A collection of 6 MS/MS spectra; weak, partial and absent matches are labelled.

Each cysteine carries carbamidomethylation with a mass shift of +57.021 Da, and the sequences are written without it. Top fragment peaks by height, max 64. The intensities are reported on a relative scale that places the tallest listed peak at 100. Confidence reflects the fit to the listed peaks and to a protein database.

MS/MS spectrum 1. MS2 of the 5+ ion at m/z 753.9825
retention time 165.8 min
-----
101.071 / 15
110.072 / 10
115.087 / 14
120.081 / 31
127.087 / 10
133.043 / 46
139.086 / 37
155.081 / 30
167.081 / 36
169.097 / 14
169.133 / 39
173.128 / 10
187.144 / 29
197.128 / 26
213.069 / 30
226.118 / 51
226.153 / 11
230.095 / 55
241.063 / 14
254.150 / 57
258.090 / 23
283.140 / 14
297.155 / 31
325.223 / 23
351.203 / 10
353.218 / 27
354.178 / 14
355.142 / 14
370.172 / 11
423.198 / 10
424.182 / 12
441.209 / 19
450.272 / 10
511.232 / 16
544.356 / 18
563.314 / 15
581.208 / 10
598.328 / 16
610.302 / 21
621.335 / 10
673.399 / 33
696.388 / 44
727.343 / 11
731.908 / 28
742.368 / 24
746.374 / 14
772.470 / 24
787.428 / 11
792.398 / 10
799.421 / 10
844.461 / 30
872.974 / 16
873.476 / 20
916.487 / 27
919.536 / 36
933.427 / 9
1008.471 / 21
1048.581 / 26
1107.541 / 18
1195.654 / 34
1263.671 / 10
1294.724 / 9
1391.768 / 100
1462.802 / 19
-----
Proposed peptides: {"CPPGVVPACHN(+0.98)SKDTVTISGPQAPVFEFVEQLRK": 0.80, "CPPGVVPACHNSKDTVTISGPQAPVFEFVEQLRK picked at isotope +1": 0.10}
Marked peaks for the first candidate: 101.07 (Imm-Q); 110.07 (Imm-H); 120.08 (Imm-F); 127.09 (PG-28 internal); 133.04 (a1); 155.08 (PG internal); 169.10 (PA internal); 169.13 (VP-28 internal); 197.13 (VP internal); 226.12 (PQ internal); 230.10 (a2); 254.15 (PGV internal); 258.09 (b2); 283.14 (GPQ internal); 297.16 (PQA internal); 351.20 (PPGV internal); 353.22 (PGVV internal); 354.18 (GPQA internal); 355.14 (b3); 370.17 (SGPQ internal); 450.27 (PPGVV internal); 511.23 (b5); 544.36 (y4); 563.31 (y14^3); 598.33 (y9^2); 610.30 (b6); 673.40 (y5); 696.39 (y11^2); 731.91 (y12^2); 772.47 (y6); 787.43 (y13-17^2); 844.46 (y14^2); 872.97 (y15^2); 873.48 (y15^2 iso1); 916.49 (y16^2); 919.54 (y7); 1048.58 (y8); 1195.65 (y9); 1294.72 (y10); 1391.77 (y11); 1462.80 (y12)

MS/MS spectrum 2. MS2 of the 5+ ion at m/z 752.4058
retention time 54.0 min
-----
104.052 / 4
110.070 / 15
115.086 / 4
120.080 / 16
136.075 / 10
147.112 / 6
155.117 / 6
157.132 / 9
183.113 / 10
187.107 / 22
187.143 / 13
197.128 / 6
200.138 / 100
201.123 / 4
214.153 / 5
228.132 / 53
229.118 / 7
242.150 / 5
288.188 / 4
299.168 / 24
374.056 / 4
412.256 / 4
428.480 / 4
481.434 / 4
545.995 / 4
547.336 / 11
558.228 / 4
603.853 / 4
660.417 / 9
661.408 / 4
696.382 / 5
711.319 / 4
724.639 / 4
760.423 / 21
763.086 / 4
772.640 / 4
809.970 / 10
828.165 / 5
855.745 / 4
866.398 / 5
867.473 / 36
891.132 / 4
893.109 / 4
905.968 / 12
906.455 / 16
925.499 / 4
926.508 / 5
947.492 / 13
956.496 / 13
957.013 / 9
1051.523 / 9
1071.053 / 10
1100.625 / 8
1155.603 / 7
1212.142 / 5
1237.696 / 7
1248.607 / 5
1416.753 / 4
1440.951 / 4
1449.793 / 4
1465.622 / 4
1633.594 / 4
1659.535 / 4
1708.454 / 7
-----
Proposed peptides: {"NLALSGFRQIHVIDMDTIDVSNLNRQFLFRPK": 0.90}
Elemental formula: C168H269N49O47S; Mass error: +1.1 ppm; Explained intensity: 65%
Marked peaks: 104.05 (Imm-M); 110.07 (Imm-H); 120.08 (Imm-F); 147.11 (y1); 183.11 (LS-18 internal); 187.11 (VS internal); 200.14 (a2); 201.12 (LS internal); 214.15 (QI-28 internal); 228.13 (b2); 229.12 (ID internal); 242.15 (QI internal); 299.17 (b3); 412.26 (b4); 547.34 (y4); 660.42 (y5); 760.42 (y12^2); 809.97 (y13^2); 867.47 (y14^2); 905.97 (b16^2); 947.49 (b17-18^2); 956.50 (b17^2); 1100.63 (b10); 1237.70 (b11)

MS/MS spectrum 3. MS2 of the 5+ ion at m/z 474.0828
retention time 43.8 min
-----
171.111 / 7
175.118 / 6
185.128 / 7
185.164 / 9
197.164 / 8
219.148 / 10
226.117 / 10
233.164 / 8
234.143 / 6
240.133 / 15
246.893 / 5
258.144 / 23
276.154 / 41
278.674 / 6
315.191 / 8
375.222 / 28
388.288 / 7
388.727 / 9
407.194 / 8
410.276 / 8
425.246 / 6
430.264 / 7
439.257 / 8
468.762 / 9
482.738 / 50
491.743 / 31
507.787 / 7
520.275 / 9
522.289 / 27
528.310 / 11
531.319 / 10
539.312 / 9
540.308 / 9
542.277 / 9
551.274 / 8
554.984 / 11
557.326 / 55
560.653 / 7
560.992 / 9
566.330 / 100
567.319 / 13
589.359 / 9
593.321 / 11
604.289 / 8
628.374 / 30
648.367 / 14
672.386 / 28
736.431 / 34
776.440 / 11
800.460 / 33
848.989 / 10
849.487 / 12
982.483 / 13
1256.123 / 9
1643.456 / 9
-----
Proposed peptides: {"KLVDTLPQKPRESIIKLMEK": 0.90}
Elemental formula: C106H188N28O30S; Mass error: +0.4 ppm; Explained intensity: 45%
Marked peaks: 226.12 (PQ internal); 258.14 (y2-18); 276.15 (y2); 407.19 (y3); 439.26 (b4-17); 520.28 (y4); 539.31 (b5-18); 557.33 (b5); 566.33 (y14^3); 648.37 (y5); 672.39 (y11^2); 736.43 (y12^2); 800.46 (y13^2); 848.99 (y14^2); 849.49 (y14^2 iso1)

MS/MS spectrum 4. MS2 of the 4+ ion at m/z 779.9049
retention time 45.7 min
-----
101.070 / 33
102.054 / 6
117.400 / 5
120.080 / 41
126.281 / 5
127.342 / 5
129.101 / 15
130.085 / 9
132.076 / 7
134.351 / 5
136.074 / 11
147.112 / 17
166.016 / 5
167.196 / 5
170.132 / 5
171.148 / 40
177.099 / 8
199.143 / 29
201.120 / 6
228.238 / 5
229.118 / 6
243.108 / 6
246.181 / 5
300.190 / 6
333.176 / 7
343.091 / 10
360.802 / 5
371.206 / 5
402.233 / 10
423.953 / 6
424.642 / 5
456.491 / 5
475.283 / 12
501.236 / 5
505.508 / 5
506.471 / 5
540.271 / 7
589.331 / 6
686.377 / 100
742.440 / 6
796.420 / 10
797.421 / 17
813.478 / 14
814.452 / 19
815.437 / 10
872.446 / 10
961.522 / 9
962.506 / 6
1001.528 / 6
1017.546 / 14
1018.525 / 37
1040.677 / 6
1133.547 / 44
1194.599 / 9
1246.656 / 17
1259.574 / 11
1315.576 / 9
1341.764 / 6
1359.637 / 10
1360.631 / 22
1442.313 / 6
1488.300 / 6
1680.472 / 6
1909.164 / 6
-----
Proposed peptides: {"AGDREVQRTM(+15.99)LELLNQLDGFQPNTQVK": 0.90}
Elemental formula: C132H218N40O45S; Mass error: +5.9 ppm; Explained intensity: 52%
Marked peaks: 101.07 (a2); 102.05 (Imm-E); 120.08 (Imm-F); 129.10 (y1-18); 130.09 (y1-17); 147.11 (y1); 229.12 (EV internal); 243.11 (NQ internal); 246.18 (y2); 475.28 (y4); 540.27 (PNTQV internal); 589.33 (y5); 686.38 (y6); 796.42 (y7-18); 797.42 (y7-17); 814.45 (y7); 961.52 (y8); 1018.53 (y9); 1133.55 (y10); 1246.66 (y11)

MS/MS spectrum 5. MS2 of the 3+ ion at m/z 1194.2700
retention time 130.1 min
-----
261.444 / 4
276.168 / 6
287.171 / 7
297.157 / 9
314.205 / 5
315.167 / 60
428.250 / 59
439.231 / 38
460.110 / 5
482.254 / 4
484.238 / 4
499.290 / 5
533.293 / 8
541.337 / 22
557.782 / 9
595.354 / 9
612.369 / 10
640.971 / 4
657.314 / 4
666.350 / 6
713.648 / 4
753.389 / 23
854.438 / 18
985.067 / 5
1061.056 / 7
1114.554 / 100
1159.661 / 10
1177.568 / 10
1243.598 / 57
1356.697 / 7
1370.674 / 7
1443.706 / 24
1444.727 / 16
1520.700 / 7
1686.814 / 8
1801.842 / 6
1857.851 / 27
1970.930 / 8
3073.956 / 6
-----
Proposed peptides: {"NSLLIAPMPTASTAQILGNNESIEPYTSNIYTR picked at isotope +1": 0.85, "NSLLIAPMPTASTAQ(+0.98)ILGNNESIEPYTSNIYTR": 0.05}
Elemental formula: C156H251N41O53S; Explained intensity: 83%
Marked peaks for the first candidate: 276.17 (y2); 287.17 (a3); 297.16 (b3-18); 314.21 (SLL internal); 315.17 (b3); 428.25 (b4); 439.23 (y3); 541.34 (b5); 557.78 (y9^2); 595.35 (b6-17); 612.37 (b6); 666.35 (y5); 753.39 (y6); 854.44 (y7); 1114.55 (y9); 1243.60 (y10); 1356.70 (y11); 1370.67 (y25^2); 1443.71 (y12); 1686.81 (y14); 1857.85 (y16); 1970.93 (y17)

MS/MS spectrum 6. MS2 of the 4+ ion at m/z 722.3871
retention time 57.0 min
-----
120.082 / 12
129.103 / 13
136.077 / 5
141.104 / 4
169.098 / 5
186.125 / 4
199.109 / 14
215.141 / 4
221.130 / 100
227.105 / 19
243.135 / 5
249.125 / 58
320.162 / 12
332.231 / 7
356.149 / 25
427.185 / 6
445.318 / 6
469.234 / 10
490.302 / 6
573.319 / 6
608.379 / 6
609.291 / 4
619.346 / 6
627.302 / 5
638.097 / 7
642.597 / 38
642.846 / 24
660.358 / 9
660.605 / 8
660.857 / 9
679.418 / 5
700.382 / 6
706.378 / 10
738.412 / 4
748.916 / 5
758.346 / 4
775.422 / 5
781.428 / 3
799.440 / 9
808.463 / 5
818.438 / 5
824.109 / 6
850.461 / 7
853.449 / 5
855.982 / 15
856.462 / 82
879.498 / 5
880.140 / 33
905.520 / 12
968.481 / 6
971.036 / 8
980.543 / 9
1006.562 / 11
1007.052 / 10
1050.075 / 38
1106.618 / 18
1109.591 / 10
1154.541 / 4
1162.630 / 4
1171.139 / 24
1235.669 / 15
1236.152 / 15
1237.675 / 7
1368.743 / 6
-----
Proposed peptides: {"TFAPEEISAMVLTKMKETAEAYLGKK": 0.99}
Elemental formula: C129H212N30O40S2; Mass error: +9.5 ppm; Explained intensity: 88%
Marked peaks: 120.08 (Imm-F); 129.10 (y1-18); 136.08 (Imm-Y); 141.10 (AP-28 internal); 169.10 (AP internal); 186.13 (GK internal); 199.11 (PE-28 internal); 215.14 (LT internal); 221.13 (a2); 227.11 (PE internal); 243.14 (EI internal); 249.13 (b2); 320.16 (b3); 332.23 (y3); 356.15 (PEE internal); 427.19 (APEE internal); 445.32 (y4); 469.23 (PEEI internal); 608.38 (y5); 619.35 (y11^2); 627.30 (PEEISA internal); 642.60 (y23^4); 642.85 (y23^4 iso1); 660.36 (y24^4); 660.61 (y24^4 iso1); 660.86 (y24^4 iso2); 679.42 (y6); 700.38 (y19^3); 748.92 (y13^2); 799.44 (y14^2); 808.46 (y7); 824.11 (y22^3); 855.98 (y15^2); 856.46 (y23^3); 879.50 (y8); 880.14 (y24^3); 905.52 (y16^2); 971.04 (y17^2); 980.54 (y9); 1006.56 (y18^2); 1050.08 (y19^2); 1106.62 (y20^2); 1109.59 (y10); 1162.63 (y21-17^2); 1171.14 (y21^2); 1235.67 (y22^2); 1237.68 (y11); 1368.74 (y12)

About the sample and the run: The sample under study is from Homo sapiens. The proteins were cleaved with trypsin. Peptide fragmentation: HCD.